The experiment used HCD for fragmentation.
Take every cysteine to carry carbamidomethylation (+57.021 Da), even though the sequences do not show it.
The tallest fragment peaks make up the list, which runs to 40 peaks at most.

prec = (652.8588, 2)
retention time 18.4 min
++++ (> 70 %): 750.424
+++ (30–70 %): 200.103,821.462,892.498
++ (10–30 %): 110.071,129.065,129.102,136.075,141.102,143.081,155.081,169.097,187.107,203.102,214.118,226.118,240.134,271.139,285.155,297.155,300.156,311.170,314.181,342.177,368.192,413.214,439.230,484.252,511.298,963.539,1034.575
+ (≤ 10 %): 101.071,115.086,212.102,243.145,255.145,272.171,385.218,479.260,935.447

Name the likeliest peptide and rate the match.
GAAAAAAAPAAPAAPR
Probability: 0.99
Competing matches: none in contention

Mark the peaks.
750.42 is y8, 892.50 is y10, 200.10 is b3, 821.46 is y9, 413.21 is b6, 240.13 is AAP internal, 271.14 is b4, 963.54 is y11, 342.18 is b5, 484.25 is b7, 169.10 is AP internal, 311.17 is AAAP internal, 511.30 is y5, 214.12 is AAA internal, 1034.58 is y12, 314.18 is a5, 141.10 is AP-CO internal, 143.08 is AA internal, 285.16 is AAAA internal, 129.07 is b2, 243.15 is a4, 255.15 is y2-NH3, 101.07 is a2, 385.22 is a6, 479.26 is PAAPAA internal, 272.17 is y2, 115.09 is AA-CO internal